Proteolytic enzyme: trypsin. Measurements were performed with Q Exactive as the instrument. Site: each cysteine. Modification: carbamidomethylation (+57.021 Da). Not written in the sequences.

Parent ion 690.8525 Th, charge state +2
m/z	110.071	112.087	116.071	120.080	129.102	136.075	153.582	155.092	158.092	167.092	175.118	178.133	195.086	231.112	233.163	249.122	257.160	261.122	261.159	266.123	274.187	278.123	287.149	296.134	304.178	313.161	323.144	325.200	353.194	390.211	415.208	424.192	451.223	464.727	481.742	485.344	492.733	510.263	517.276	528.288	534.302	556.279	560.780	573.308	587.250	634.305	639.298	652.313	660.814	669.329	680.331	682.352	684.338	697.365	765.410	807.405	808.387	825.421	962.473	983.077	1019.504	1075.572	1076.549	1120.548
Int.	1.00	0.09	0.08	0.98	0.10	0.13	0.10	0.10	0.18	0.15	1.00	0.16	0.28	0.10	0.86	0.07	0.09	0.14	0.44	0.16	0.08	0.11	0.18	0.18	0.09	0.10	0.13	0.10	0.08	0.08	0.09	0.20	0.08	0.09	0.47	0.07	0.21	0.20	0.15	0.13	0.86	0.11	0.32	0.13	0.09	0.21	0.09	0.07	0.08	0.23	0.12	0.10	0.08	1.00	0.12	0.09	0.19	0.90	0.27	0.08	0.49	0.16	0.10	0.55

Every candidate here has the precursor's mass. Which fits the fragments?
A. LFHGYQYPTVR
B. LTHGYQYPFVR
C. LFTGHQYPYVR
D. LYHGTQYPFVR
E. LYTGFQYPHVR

C
Matching b and y ions: 6 for A, 3 for B, 15 for C, 3 for D and 3 for E.

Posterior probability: 99%
Ions assigned: 175.118 (y1); 274.187 (y2); 534.302 (y4); 697.365 (y5); 825.421 (y6); 962.473 (y7); 481.742 (y7++); 1019.504 (y8); 510.263 (y8++); 1120.548 (y9); 560.780 (y9++); 634.305 (y10++); 261.159 (b2); 556.279 (b5); 684.338 (b6); 158.092 (y1-NH3); 257.160 (y2-NH3); 517.276 (y4-NH3); 680.331 (y5-NH3); 808.387 (y6-NH3); 415.208 (b7-H2O++); 233.163 (a2); 528.288 (a5); 167.092 (int(GH-CO)); 195.086 (int(GH)); 231.112 (int(FT-H2O)); 249.122 (int(FT)); 261.122 (int(YP)); 266.123 (int(HQ)); 278.123 (int(TGH-H2O)); 296.134 (int(TGH)); 323.144 (int(GHQ)); 424.192 (int(TGHQ)); 110.071 (imm. H); 112.087 (imm. R-NH3); 120.080 (imm. F); 136.075 (imm. Y)